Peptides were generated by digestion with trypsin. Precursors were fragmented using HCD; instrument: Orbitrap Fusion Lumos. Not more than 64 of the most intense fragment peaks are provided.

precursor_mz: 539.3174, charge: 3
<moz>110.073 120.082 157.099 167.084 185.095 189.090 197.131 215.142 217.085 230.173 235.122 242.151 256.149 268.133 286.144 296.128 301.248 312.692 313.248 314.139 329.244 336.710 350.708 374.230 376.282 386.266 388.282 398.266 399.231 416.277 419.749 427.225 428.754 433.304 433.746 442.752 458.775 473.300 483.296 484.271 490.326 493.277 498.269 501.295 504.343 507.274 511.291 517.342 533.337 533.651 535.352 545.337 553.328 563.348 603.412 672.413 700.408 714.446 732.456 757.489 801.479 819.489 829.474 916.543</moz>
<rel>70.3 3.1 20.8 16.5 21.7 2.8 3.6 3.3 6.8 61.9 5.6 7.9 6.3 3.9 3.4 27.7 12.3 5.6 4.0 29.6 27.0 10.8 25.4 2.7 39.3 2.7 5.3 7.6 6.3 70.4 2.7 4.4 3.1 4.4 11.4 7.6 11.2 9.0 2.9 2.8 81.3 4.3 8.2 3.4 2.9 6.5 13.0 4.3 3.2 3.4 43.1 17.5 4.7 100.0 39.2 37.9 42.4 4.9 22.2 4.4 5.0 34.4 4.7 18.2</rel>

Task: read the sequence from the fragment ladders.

The neutral mass of the precursor (m/z 539.3174, 3+) is 1614.930 Da.

y series from the C-terminal end, starting value H2O + H+ (19.018):
y1 376.282: +357.264 = K(+229.16)
y2 490.326: +114.044 = N
y3 603.412: +113.086 = L/I
y4 732.456: +129.044 = E
y5 819.489: +87.033 = S
y6 916.543: +97.054 = P
Subtract the last y ion from the whole peptide (MH+): 699.39 = residues left unassigned

b ladder (N-terminus first), start = proton (1.007):
b1 329.244: +328.237 = V with the terminal +229.16
b2 416.277: +87.033 = S
b3 563.348: +147.071 = F
b4 700.408: +137.060 = H

The matched peptide is [TMT6plex]-VSFHPSEINK[TMT6plex], calculated mass 1614.914 Da. Note that the steps do not separate L from I.

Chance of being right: 99%
Identified fragments: [(110.073, "immonium H"), (120.082, "immonium F"), (157.099, "int(PS-CO)"), (167.084, "int(PS-H2O)"), (185.095, "int(PS)"), (189.090, "int(SE-CO)"), (217.085, "int(SE)"), (230.173, "cleaved tag"), (235.122, "int(HP)"), (296.128, "int(PSE-H2O)"), (301.248, "a1"), (314.139, "int(PSE)"), (329.244, "b1"), (350.708, "b4^2+"), (376.282, "y1"), (388.282, "a2"), (398.266, "b2-H2O"), (399.231, "b5^2+"), (416.277, "b2"), (427.225, "int(PSEI)"), (433.746, "b6-H2O^2+"), (442.752, "b6^2+"), (458.775, "y6^2+"), (473.300, "y2-NH3"), (490.326, "y2"), (498.269, "b7-H2O^2+"), (507.274, "b7^2+"), (535.352, "a3"), (545.337, "b3-H2O"), (563.348, "b3"), (603.412, "y3"), (672.413, "a4"), (700.408, "b4"), (714.446, "y4-H2O"), (732.456, "y4"), (801.479, "y5-H2O"), (819.489, "y5"), (916.543, "y6")]